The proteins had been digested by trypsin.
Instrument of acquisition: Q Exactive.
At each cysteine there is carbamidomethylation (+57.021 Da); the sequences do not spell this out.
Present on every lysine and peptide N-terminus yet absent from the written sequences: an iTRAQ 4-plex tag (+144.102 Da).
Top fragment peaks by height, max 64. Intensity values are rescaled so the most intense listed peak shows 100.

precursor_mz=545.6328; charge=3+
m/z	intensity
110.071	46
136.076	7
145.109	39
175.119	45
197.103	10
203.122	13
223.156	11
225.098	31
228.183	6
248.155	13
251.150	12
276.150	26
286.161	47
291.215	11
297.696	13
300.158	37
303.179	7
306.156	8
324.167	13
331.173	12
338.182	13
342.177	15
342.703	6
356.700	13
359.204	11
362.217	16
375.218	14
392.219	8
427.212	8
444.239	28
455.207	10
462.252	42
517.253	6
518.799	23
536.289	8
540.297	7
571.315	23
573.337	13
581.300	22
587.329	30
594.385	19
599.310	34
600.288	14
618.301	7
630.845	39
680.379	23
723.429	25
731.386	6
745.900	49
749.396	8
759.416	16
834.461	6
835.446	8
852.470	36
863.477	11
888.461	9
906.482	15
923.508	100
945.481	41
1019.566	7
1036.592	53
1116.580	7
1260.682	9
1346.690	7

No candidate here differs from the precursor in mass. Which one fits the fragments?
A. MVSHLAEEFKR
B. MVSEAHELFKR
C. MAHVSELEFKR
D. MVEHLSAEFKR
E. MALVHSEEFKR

It is A, MVSHLAEEFKR. Matched b and y ions stand at 20 for A, 10 for B, 7 for C, 10 for D and 9 for E.

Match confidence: 99%
Annotated peaks: 175.119: y1, 594.385: y3, 297.696: y3 2+, 723.429: y4, 362.217: y4 2+, 852.470: y5, 923.508: y6, 1036.592: y7, 518.799: y7 2+, 587.329: y8 2+, 1260.682: y9, 630.845: y9 2+, 680.379: y10 2+, 276.150: b1, 375.218: b2, 462.252: b3, 599.310: b4, 300.158: b4 2+, 356.700: b5 2+, 392.219: b6 2+, 834.461: y5-H2O, 835.446: y5-NH3, 906.482: y6-NH3, 1019.566: y7-NH3, 444.239: b3-H2O, 581.300: b4-H2O, 248.155: a1, 571.315: a4, 197.103: int(SH-CO), 223.156: int(HL-CO), 225.098: int(SH), 251.150: int(HL), 306.156: int(VSH-H2O), 324.167: int(VSH), 338.182: int(SHL), 110.071: immonium H, 145.109: intact tag